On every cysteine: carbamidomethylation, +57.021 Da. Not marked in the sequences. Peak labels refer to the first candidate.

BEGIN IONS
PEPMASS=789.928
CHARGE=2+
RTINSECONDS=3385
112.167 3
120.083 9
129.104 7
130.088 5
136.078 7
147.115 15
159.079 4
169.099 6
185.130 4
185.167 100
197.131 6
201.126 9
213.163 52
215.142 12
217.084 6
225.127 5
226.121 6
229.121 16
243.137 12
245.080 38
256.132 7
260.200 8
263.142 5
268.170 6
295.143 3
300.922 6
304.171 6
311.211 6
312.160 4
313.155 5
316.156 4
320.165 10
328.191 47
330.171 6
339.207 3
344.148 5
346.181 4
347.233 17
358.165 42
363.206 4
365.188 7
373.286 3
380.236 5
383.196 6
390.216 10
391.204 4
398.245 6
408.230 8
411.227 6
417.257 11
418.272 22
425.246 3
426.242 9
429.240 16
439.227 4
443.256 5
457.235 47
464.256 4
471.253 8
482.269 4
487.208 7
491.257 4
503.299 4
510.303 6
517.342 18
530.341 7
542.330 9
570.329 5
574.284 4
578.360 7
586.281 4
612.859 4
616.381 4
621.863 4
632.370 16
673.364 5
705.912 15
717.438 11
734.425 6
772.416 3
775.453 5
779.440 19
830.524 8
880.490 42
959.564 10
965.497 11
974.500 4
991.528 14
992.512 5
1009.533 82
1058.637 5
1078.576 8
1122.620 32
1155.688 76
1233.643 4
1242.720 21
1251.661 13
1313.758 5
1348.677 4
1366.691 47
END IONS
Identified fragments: 147.115 = y1; 260.200 = y2; 347.233 = y3; 418.272 = y4; 517.342 = y5; 632.370 = y6; 779.440 = y7; 880.490 = y8; 1009.533 = y9; 1122.620 = y10; 1251.661 = y11; 1366.691 = y12; 213.163 = b2; 328.191 = b3; 457.235 = b4; 129.104 = y1-H2O; 130.088 = y1-NH3; 991.528 = y9-H2O; 992.512 = y9-NH3; 1233.643 = y11-H2O; 1348.677 = y12-H2O; 439.227 = b4-H2O; 185.167 = a2; 429.240 = a4; 159.079 = int. AS; 201.126 = int. SI; 215.142 = int. EI-CO; 217.084 = int. DE-CO; 225.127 = int. EI-H2O; 229.121 = int. LD; 243.137 = int. EI; 245.080 = int. DE; 358.165 = int. LDE; 471.253 = int. LDEI; 487.208 = int. DEIE; 491.257 = int. IETF; 120.083 = immonium F
Potential peptides:
1. VLDEIETFDVASIK	very high
Mods: none
Molecular formula: C71H115N15O25
Calculated monoisotopic mass: 1577.8189 Da
Cleavages seen: 12 of 13
Taxon: Carnobacterium divergens

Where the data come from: Enzyme: trypsin. The fragmentation method was HCD, and the measurements were made on Q Exactive HF-X.